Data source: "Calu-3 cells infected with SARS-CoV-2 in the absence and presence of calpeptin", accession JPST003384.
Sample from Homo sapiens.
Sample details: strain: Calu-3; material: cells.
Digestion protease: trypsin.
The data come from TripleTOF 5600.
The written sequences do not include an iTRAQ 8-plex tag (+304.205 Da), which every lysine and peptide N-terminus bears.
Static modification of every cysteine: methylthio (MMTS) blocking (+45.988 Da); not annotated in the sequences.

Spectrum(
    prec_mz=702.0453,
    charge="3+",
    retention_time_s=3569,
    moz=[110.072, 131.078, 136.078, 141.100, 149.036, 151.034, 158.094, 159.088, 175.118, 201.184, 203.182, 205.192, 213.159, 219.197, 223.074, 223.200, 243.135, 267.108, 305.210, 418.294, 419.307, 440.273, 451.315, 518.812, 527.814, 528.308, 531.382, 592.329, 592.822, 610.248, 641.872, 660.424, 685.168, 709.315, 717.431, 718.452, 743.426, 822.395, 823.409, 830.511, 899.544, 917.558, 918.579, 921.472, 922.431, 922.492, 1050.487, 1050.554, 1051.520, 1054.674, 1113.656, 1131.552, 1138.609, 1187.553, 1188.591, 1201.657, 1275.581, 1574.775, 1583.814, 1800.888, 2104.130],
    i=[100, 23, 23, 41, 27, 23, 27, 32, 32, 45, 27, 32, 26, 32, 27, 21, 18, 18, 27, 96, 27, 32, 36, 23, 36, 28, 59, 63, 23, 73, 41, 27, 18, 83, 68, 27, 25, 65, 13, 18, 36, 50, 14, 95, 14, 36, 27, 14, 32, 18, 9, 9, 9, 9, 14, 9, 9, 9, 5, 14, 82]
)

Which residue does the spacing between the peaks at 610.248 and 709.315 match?
With a residue mass of 99.068, valine (V) matches the gap of 99.067.

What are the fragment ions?
y1 175.118, y6 610.248, y7 709.315, y8 822.395, y9 921.472, y10 1050.487, y11 1187.553, b1 418.294, b2 531.382, b3 660.424, b4 717.431, b6 917.558, b7²⁺ 527.814, b8²⁺ 592.329, b9²⁺ 641.872, y1-NH3 158.094, b6-H2O 899.544, b7-H2O²⁺ 518.812, p 2104.130, int(VI) 213.159, int(IE) 243.135, int(HE) 267.108, imm. H 110.072, cleaved tag 305.210

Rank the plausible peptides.
LIEGLSHEVIVSAACGR
Probability correct: 99%
Alternative assignments: n/a

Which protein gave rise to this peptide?
Protein RCC2 (RCC2, Q9P258), residues 195 to 211.